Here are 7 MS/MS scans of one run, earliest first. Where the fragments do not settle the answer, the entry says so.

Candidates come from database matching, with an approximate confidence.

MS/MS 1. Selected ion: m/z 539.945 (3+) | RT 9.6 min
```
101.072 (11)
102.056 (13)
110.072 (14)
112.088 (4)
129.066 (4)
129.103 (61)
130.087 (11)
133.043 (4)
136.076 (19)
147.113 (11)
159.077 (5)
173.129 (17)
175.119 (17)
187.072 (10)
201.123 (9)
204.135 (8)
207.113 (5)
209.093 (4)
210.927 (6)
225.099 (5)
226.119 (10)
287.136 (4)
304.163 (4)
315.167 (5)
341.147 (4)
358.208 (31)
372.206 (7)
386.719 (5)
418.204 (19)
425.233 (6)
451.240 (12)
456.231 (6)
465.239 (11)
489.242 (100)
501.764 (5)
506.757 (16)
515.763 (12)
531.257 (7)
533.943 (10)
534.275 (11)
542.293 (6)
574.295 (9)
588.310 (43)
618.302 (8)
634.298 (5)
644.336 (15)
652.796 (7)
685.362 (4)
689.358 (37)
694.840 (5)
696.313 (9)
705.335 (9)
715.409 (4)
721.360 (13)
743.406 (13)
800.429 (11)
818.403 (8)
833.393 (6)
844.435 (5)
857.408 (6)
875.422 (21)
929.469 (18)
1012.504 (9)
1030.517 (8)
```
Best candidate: TATALC(cam)VTGVRPEDK, probability 0.40
Observed mass: 1616.813 Da
Peaks accounted for:
```
101.072 (11) <none>
102.056 (13) <immonium E>
110.072 (14) <none>
112.088 (4) <immonium R-NH3>
129.066 (4) <none>
129.103 (61) <y1-H2O>
130.087 (11) <y1-NH3>
133.043 (4) <immonium C(cam)>
136.076 (19) <none>
147.113 (11) <y1>
159.077 (5) <none>
173.129 (17) <none>
175.119 (17) <none>
187.072 (10) <none>
201.123 (9) <none>
204.135 (8) <none>
207.113 (5) <none>
209.093 (4) <none>
210.927 (6) <none>
225.099 (5) <none>
226.119 (10) <none>
287.136 (4) <none>
304.163 (4) <none>
315.167 (5) <none>
341.147 (4) <none>
358.208 (31) <none>
372.206 (7) <y6²⁺>
386.719 (5) <none>
418.204 (19) <none>
425.233 (6) <none>
451.240 (12) <y8²⁺>
456.231 (6) <none>
465.239 (11) <none>
489.242 (100) <none>
501.764 (5) <none>
506.757 (16) <none>
515.763 (12) <none>
531.257 (7) <none>
533.943 (10) <parent-H2O³⁺>
534.275 (11) <parent-NH3³⁺>
542.293 (6) <none>
574.295 (9) <none>
588.310 (43) <none>
618.302 (8) <none>
634.298 (5) <none>
644.336 (15) <y5>
652.796 (7) <none>
685.362 (4) <none>
689.358 (37) <none>
694.840 (5) <none>
696.313 (9) <none>
705.335 (9) <none>
715.409 (4) <none>
721.360 (13) <none>
743.406 (13) <y6>
800.429 (11) <y7>
818.403 (8) <b8>
833.393 (6) <none>
844.435 (5) <none>
857.408 (6) <none>
875.422 (21) <b9>
929.469 (18) <none>
1012.504 (9) <none>
1030.517 (8) <none>
```

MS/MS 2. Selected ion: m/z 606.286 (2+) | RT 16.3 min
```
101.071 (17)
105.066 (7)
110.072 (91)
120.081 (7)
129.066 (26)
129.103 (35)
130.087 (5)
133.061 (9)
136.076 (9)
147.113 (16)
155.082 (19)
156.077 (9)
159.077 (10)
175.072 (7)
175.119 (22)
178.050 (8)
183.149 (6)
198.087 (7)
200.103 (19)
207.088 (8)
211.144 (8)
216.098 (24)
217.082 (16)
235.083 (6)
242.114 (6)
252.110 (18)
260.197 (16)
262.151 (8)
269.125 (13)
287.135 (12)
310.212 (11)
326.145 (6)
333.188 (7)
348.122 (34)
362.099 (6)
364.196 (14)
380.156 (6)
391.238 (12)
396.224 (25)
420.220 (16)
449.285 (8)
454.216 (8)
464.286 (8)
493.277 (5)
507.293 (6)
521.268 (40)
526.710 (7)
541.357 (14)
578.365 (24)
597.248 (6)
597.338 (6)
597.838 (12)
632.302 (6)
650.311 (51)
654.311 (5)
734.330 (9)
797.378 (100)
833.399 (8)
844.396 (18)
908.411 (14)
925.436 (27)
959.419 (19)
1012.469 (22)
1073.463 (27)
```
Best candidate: AGASQFETSASR, probability 0.99
PTMs: none
Formula: C49H78N16O20
Theoretical neutral mass: 1210.5578 Da
Cleavages seen: 10 of 11
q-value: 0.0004
Protein: Vesicle-associated membrane protein 3-like (LOC116304659, A0A6P8ITE9)
Observed mass: 1210.557 Da
Specificity: one end was not made by the enzyme
Peaks accounted for:
```
101.071 (17) <a2>
105.066 (7) <none>
110.072 (91) <none>
120.081 (7) <immonium F>
129.066 (26) <b2>
129.103 (35) <none>
130.087 (5) <none>
133.061 (9) <none>
136.076 (9) <none>
147.113 (16) <none>
155.082 (19) <none>
156.077 (9) <none>
159.077 (10) <none>
175.072 (7) <none>
175.119 (22) <y1>
178.050 (8) <none>
183.149 (6) <none>
198.087 (7) <int(GAS-H2O)>
200.103 (19) <b3>
207.088 (8) <none>
211.144 (8) <none>
216.098 (24) <int(GAS)>
217.082 (16) <none>
235.083 (6) <none>
242.114 (6) <none>
252.110 (18) <none>
260.197 (16) <none>
262.151 (8) <y2>
269.125 (13) <b4-H2O>
287.135 (12) <b4>
310.212 (11) <none>
326.145 (6) <none>
333.188 (7) <y3>
348.122 (34) <none>
362.099 (6) <none>
364.196 (14) <none>
380.156 (6) <none>
391.238 (12) <none>
396.224 (25) <none>
420.220 (16) <y4>
449.285 (8) <none>
454.216 (8) <y8-H2O²⁺>
464.286 (8) <none>
493.277 (5) <none>
507.293 (6) <none>
521.268 (40) <y5>
526.710 (7) <none>
541.357 (14) <none>
578.365 (24) <none>
597.248 (6) <none>
597.338 (6) <none>
597.838 (12) <none>
632.302 (6) <y6-H2O>
650.311 (51) <y6>
654.311 (5) <none>
734.330 (9) <none>
797.378 (100) <y7>
833.399 (8) <none>
844.396 (18) <none>
908.411 (14) <y8-NH3>
925.436 (27) <y8>
959.419 (19) <none>
1012.469 (22) <y9>
1073.463 (27) <none>
```

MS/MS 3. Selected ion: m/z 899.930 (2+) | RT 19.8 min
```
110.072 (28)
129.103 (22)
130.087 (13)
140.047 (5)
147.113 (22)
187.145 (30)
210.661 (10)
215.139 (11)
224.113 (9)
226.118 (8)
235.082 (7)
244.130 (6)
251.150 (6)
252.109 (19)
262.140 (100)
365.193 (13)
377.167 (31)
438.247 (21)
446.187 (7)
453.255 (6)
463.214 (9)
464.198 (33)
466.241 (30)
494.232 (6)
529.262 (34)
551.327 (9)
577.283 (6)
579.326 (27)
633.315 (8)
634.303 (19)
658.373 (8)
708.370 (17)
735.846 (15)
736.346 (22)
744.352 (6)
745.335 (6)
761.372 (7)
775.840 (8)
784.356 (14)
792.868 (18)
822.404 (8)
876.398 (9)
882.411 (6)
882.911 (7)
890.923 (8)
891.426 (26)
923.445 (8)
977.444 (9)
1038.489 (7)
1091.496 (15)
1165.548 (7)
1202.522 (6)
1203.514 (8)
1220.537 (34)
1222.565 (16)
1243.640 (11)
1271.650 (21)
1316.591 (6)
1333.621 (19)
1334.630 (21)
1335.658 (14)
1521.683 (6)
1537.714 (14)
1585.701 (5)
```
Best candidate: TINHLENTNQGLSN(deam)DK, probability 0.99
PTMs: deamidation on N14
Formula: C73H119N23O30
Theoretical neutral mass: 1797.8493 Da
Cleavages seen: 13 of 15
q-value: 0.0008
Protein: Major antigen-like (LOC116302485, A0A6P8ILG1)
Observed mass: 1797.845 Da
Peaks accounted for:
```
110.072 (28) <immonium H>
129.103 (22) <y1-H2O>
130.087 (13) <y1-NH3>
140.047 (5) <none>
147.113 (22) <y1>
187.145 (30) <a2>
210.661 (10) <none>
215.139 (11) <b2>
224.113 (9) <int(NH-CO)>
226.118 (8) <none>
235.082 (7) <none>
244.130 (6) <y2-H2O>
251.150 (6) <int(HL)>
252.109 (19) <int(NH)>
262.140 (100) <y2>
365.193 (13) <int(INH)>
377.167 (31) <y3>
438.247 (21) <a4>
446.187 (7) <y4-H2O>
453.255 (6) <none>
463.214 (9) <none>
464.198 (33) <y4>
466.241 (30) <b4>
494.232 (6) <int(NHLE)>
529.262 (34) <none>
551.327 (9) <a5>
577.283 (6) <y5>
579.326 (27) <b5>
633.315 (8) <none>
634.303 (19) <y6>
658.373 (8) <none>
708.370 (17) <b6>
735.846 (15) <y13²⁺>
736.346 (22) <y13²⁺ isotope>
744.352 (6) <y7-H2O>
745.335 (6) <y7-NH3>
761.372 (7) <none>
775.840 (8) <none>
784.356 (14) <y14-NH3²⁺>
792.868 (18) <y14²⁺>
822.404 (8) <b7>
876.398 (9) <y8>
882.411 (6) <none>
882.911 (7) <none>
890.923 (8) <parent-H2O²⁺>
891.426 (26) <parent-NH3²⁺>
923.445 (8) <b8>
977.444 (9) <y9>
1038.489 (7) <none>
1091.496 (15) <y10>
1165.548 (7) <b10>
1202.522 (6) <y11-H2O>
1203.514 (8) <y11-NH3>
1220.537 (34) <y11>
1222.565 (16) <b11>
1243.640 (11) <none>
1271.650 (21) <none>
1316.591 (6) <y12-NH3>
1333.621 (19) <y12>
1334.630 (21) <y12 isotope>
1335.658 (14) <b12>
1521.683 (6) <none>
1537.714 (14) <b14>
1585.701 (5) <none>
```

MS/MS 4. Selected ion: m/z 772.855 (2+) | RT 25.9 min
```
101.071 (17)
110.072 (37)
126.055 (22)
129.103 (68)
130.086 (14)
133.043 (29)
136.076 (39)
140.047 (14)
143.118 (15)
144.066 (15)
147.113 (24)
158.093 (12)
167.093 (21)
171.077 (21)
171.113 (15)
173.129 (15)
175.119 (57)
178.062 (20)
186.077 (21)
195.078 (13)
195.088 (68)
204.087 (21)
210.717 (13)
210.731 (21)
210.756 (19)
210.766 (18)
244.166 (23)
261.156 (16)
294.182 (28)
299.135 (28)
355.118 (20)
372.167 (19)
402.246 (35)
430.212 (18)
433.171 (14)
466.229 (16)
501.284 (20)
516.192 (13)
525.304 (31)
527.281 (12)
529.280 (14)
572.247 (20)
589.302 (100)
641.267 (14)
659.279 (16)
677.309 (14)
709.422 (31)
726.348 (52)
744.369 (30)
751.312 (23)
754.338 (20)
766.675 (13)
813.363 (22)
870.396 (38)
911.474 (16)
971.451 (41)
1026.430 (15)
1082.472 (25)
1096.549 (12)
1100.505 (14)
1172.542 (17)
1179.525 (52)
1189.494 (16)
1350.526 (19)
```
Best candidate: GASTQQTGSPYGDFK at M+1, probability 0.85; GASTQQ(deam)TGSPYGDFK, probability 0.10
PTMs: none
Formula: C66H98N18O25
Theoretical neutral mass: 1542.6951 Da
Cleavages seen: 7 of 14
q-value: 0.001
Protein: Uncharacterized protein LOC116298030 (LOC116298030, A0A6P8IAI0)
Observed mass: 1543.695 Da (M+1 peak)
Peaks accounted for for the leading candidate:
```
101.071 (17) <a2>
110.072 (37) <none>
126.055 (22) <none>
129.103 (68) <y1-H2O>
130.086 (14) <y1-NH3>
133.043 (29) <none>
136.076 (39) <immonium Y>
140.047 (14) <none>
143.118 (15) <none>
144.066 (15) <none>
147.113 (24) <y1>
158.093 (12) <none>
167.093 (21) <none>
171.077 (21) <none>
171.113 (15) <none>
173.129 (15) <none>
175.119 (57) <none>
178.062 (20) <none>
186.077 (21) <none>
195.078 (13) <none>
195.088 (68) <none>
204.087 (21) <none>
210.717 (13) <none>
210.731 (21) <none>
210.756 (19) <none>
210.766 (18) <none>
244.166 (23) <none>
261.156 (16) <none>
294.182 (28) <y2>
299.135 (28) <b4-H2O>
355.118 (20) <none>
372.167 (19) <none>
402.246 (35) <none>
430.212 (18) <none>
433.171 (14) <int(PYGD)>
466.229 (16) <y4>
501.284 (20) <none>
516.192 (13) <none>
525.304 (31) <none>
527.281 (12) <none>
529.280 (14) <none>
572.247 (20) <none>
589.302 (100) <none>
641.267 (14) <none>
659.279 (16) <none>
677.309 (14) <none>
709.422 (31) <none>
726.348 (52) <y6>
744.369 (30) <none>
751.312 (23) <none>
754.338 (20) <none>
766.675 (13) <none>
813.363 (22) <y7>
870.396 (38) <y8>
911.474 (16) <none>
971.451 (41) <y9>
1026.430 (15) <none>
1082.472 (25) <y10-NH3>
1096.549 (12) <none>
1100.505 (14) <none>
1172.542 (17) <none>
1179.525 (52) <none>
1189.494 (16) <none>
1350.526 (19) <none>
```

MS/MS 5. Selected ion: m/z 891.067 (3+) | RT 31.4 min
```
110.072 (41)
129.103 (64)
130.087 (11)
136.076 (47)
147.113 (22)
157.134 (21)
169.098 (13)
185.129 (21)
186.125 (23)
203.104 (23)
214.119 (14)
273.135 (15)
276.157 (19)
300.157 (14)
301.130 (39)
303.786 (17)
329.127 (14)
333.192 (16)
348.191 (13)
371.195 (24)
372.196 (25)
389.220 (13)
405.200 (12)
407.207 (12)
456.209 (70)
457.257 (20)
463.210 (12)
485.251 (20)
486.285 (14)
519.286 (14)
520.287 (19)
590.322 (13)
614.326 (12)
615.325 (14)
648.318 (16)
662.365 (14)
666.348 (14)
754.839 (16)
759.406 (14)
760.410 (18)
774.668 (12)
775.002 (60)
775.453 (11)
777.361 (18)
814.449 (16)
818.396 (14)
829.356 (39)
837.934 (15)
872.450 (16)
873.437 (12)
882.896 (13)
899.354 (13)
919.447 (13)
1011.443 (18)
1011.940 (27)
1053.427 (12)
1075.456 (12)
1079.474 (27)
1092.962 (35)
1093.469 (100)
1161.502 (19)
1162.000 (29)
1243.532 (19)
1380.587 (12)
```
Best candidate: AIYHYEQAADYYRGEESTSSSNK at M+2, probability 0.75; AIYHYEQAADYYRGEESTSSSN(deam)K at M+1, probability 0.10
Protein: Alpha-soluble NSF attachment protein-like (LOC116298444, A0A6P8IBE6)
Observed mass: 2670.179 Da (M+2 peak)
Peaks accounted for for the leading candidate:
```
110.072 (41) <immonium H>
129.103 (64) <y1-H2O>
130.087 (11) <y1-NH3>
136.076 (47) <immonium Y>
147.113 (22) <y1>
157.134 (21) <a2>
169.098 (13) <none>
185.129 (21) <b2>
186.125 (23) <none>
203.104 (23) <none>
214.119 (14) <none>
273.135 (15) <none>
276.157 (19) <none>
300.157 (14) <none>
301.130 (39) <none>
303.786 (17) <none>
329.127 (14) <none>
333.192 (16) <none>
348.191 (13) <b3>
371.195 (24) <none>
372.196 (25) <none>
389.220 (13) <none>
405.200 (12) <none>
407.207 (12) <none>
456.209 (70) <none>
457.257 (20) <a4>
463.210 (12) <none>
485.251 (20) <b4>
486.285 (14) <none>
519.286 (14) <none>
520.287 (19) <none>
590.322 (13) <none>
614.326 (12) <none>
615.325 (14) <none>
648.318 (16) <b5>
662.365 (14) <none>
666.348 (14) <none>
754.839 (16) <none>
759.406 (14) <none>
760.410 (18) <none>
774.668 (12) <y20³⁺>
775.002 (60) <y20³⁺ isotope>
775.453 (11) <none>
777.361 (18) <b6>
814.449 (16) <none>
818.396 (14) <none>
829.356 (39) <none>
837.934 (15) <none>
872.450 (16) <none>
873.437 (12) <none>
882.896 (13) <y16²⁺>
899.354 (13) <none>
919.447 (13) <none>
1011.443 (18) <y18²⁺>
1011.940 (27) <y18²⁺ isotope>
1053.427 (12) <none>
1075.456 (12) <none>
1079.474 (27) <none>
1092.962 (35) <y19²⁺>
1093.469 (100) <y19²⁺ isotope>
1161.502 (19) <b20²⁺>
1162.000 (29) <b20²⁺ isotope>
1243.532 (19) <none>
1380.587 (12) <none>
```

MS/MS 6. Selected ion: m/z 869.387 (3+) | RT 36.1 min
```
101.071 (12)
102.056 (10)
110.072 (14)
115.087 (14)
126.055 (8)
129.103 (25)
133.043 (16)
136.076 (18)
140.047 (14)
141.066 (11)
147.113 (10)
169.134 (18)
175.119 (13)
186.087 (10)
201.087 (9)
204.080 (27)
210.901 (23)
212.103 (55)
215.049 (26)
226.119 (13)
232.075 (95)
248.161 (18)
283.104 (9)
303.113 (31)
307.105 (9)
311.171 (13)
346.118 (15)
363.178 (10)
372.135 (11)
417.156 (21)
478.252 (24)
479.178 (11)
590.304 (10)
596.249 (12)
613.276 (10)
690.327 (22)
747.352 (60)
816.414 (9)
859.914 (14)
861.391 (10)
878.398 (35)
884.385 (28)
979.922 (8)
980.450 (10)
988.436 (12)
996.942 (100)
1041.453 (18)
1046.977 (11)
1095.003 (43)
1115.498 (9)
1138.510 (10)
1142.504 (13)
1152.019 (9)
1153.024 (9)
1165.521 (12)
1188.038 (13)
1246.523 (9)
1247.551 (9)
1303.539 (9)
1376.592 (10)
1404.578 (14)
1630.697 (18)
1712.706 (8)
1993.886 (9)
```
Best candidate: AC(cam)ANPVPQHGGLTC(cam)TYMGPDTETK at M+1, probability 0.99
PTMs: carbamidomethylation on C2 and carbamidomethylation on C14
Formula: C108H169N31O38S3
Theoretical neutral mass: 2604.1407 Da
Cleavages seen: 14 of 23
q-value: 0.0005
Protein: Uncharacterized protein LOC116293538 isoform X1 (LOC116293538, A0A6P8HKE0)
Observed mass: 2605.139 Da (M+1 peak)
Peaks accounted for:
```
101.071 (12) <immonium Q>
102.056 (10) <immonium E>
110.072 (14) <immonium H>
115.087 (14) <none>
126.055 (8) <none>
129.103 (25) <y1-H2O>
133.043 (16) <immonium C(cam)>
136.076 (18) <immonium Y>
140.047 (14) <none>
141.066 (11) <none>
147.113 (10) <y1>
169.134 (18) <none>
175.119 (13) <none>
186.087 (10) <int(AN)>
201.087 (9) <none>
204.080 (27) <a2>
210.901 (23) <none>
212.103 (55) <int(NP)>
215.049 (26) <none>
226.119 (13) <int(PQ)>
232.075 (95) <b2>
248.161 (18) <y2>
283.104 (9) <none>
303.113 (31) <b3>
307.105 (9) <none>
311.171 (13) <int(NPV)>
346.118 (15) <int(C(cam)AN)>
363.178 (10) <int(PQH)>
372.135 (11) <none>
417.156 (21) <b4>
478.252 (24) <y4>
479.178 (11) <none>
590.304 (10) <int(PQHGGL)>
596.249 (12) <b6-NH3>
613.276 (10) <b6>
690.327 (22) <y6>
747.352 (60) <y7>
816.414 (9) <none>
859.914 (14) <none>
861.391 (10) <none>
878.398 (35) <y8>
884.385 (28) <y16²⁺>
979.922 (8) <none>
980.450 (10) <none>
988.436 (12) <y18-NH3²⁺>
996.942 (100) <y18²⁺>
1041.453 (18) <y9>
1046.977 (11) <none>
1095.003 (43) <y20²⁺>
1115.498 (9) <none>
1138.510 (10) <none>
1142.504 (13) <y10>
1152.019 (9) <y21²⁺>
1153.024 (9) <none>
1165.521 (12) <none>
1188.038 (13) <none>
1246.523 (9) <none>
1247.551 (9) <none>
1303.539 (9) <none>
1376.592 (10) <none>
1404.578 (14) <none>
1630.697 (18) <y15>
1712.706 (8) <none>
1993.886 (9) <none>
```

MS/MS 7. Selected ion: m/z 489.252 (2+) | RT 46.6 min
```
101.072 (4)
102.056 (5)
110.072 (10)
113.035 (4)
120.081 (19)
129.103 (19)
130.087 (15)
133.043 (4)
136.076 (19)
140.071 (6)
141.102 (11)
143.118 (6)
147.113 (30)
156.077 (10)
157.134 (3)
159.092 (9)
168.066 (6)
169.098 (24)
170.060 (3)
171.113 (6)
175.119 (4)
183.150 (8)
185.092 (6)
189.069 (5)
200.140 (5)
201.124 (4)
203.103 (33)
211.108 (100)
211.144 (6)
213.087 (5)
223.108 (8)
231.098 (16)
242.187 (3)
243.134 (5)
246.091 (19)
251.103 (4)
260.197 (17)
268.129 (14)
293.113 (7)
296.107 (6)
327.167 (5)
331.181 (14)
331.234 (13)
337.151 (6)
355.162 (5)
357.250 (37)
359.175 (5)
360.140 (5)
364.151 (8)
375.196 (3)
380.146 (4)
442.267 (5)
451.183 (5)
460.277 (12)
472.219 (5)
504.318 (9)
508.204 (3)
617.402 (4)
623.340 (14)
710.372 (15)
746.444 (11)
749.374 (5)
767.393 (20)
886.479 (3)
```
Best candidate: LN(-nh3)GSYEALK, probability 0.75
Observed mass: 976.489 Da
Peaks accounted for:
```
101.072 (4) <none>
102.056 (5) <immonium E>
110.072 (10) <none>
113.035 (4) <none>
120.081 (19) <none>
129.103 (19) <y1-H2O>
130.087 (15) <y1-NH3>
133.043 (4) <none>
136.076 (19) <immonium Y>
140.071 (6) <none>
141.102 (11) <none>
143.118 (6) <none>
147.113 (30) <y1>
156.077 (10) <none>
157.134 (3) <none>
159.092 (9) <none>
168.066 (6) <none>
169.098 (24) <none>
170.060 (3) <none>
171.113 (6) <none>
175.119 (4) <none>
183.150 (8) <none>
185.092 (6) <none>
189.069 (5) <none>
200.140 (5) <none>
201.124 (4) <none>
203.103 (33) <none>
211.108 (100) <b2>
211.144 (6) <none>
213.087 (5) <none>
223.108 (8) <none>
231.098 (16) <none>
242.187 (3) <y2-H2O>
243.134 (5) <none>
246.091 (19) <none>
251.103 (4) <b3-NH3>
260.197 (17) <y2>
268.129 (14) <b3>
293.113 (7) <int(YE)>
296.107 (6) <none>
327.167 (5) <a4>
331.181 (14) <none>
331.234 (13) <y3>
337.151 (6) <b4-H2O>
355.162 (5) <b4>
357.250 (37) <none>
359.175 (5) <none>
360.140 (5) <none>
364.151 (8) <int(YEA)>
375.196 (3) <y7-H2O²⁺>
380.146 (4) <int(SYE)>
442.267 (5) <y4-H2O>
451.183 (5) <int(SYEA)>
460.277 (12) <y4>
472.219 (5) <none>
504.318 (9) <none>
508.204 (3) <none>
617.402 (4) <none>
623.340 (14) <y5>
710.372 (15) <y6>
746.444 (11) <none>
749.374 (5) <none>
767.393 (20) <y7>
886.479 (3) <none>
```

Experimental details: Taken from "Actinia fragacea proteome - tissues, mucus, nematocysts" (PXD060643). Sample: Actinia fragacea. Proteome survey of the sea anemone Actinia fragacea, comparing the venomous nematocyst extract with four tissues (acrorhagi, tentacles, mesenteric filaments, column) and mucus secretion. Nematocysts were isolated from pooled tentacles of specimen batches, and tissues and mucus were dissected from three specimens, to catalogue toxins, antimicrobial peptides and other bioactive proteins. Sample conditions: extract: SDT buffer protein extract, trypsin digest. The digesting enzyme was trypsin. Instrument = Q Exactive HF; fragmentation = HCD.